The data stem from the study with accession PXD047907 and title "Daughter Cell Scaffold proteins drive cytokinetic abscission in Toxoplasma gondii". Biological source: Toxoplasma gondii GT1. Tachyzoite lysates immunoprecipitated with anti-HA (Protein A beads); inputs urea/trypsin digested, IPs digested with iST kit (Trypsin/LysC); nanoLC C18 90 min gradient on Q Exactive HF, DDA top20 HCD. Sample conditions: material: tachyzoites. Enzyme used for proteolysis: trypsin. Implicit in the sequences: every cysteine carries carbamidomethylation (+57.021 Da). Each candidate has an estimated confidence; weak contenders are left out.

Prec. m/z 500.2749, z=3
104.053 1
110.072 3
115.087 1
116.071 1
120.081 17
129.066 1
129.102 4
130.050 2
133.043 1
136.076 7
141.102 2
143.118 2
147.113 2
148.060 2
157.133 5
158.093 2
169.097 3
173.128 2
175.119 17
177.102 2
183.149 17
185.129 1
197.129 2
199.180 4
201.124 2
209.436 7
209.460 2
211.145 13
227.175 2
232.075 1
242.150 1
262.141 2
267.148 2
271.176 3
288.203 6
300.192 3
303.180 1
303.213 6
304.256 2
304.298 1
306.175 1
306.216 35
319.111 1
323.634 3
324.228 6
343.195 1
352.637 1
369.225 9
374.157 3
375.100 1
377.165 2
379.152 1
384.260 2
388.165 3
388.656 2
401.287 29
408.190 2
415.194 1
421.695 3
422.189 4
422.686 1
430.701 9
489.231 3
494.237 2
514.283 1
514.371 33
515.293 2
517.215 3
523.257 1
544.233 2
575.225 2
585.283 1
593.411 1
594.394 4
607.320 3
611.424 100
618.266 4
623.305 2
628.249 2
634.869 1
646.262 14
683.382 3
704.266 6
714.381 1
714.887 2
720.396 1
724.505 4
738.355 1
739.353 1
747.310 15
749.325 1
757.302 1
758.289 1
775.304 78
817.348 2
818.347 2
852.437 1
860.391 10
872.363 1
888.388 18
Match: ACREEELPLLIR - very high
Mods: only the fixed ones
Formula: C64H111N19O20S
Calculated mass: 1497.7973 Da
Error: +3.7 ppm
Share of listed intensity explained: 71%
Cleavages seen: 10 of 11
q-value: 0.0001
Protein: Putative eukaryotic initiation factor-3 subunit 10 (TGGT1_201680, S7WB14)
Neutral mass: 1497.803 Da
Residues whose order the peaks leave open: R3-E4
Labelled peaks:
133.043: imm C(cam)
158.093: y(1)-NH3
175.119: y(1)
183.149: internal-LP-CO
199.180: internal-LL-CO
211.145: internal-LP
227.175: internal-LL
232.075: b(2)
271.176: y(2)-NH3
288.203: y(2)
306.216: y(5)^2+
323.634: b(5)^2+
324.228: internal-LPL
379.152: b(6)-H2O^2+
384.260: y(3)-NH3
401.287: y(3)
415.194: internal-REE
514.371: y(4)
517.215: b(4)
544.233: internal-REEE
575.225: internal-CREE
594.394: y(5)-NH3
611.424: y(5)
618.266: a(5)
628.249: b(5)-H2O
646.262: b(5)
714.381: y(11)^2+
714.887: y(11)^2+ M+1
724.505: y(6)
747.310: a(6)
775.304: b(6)
860.391: a(7)
888.388: b(7)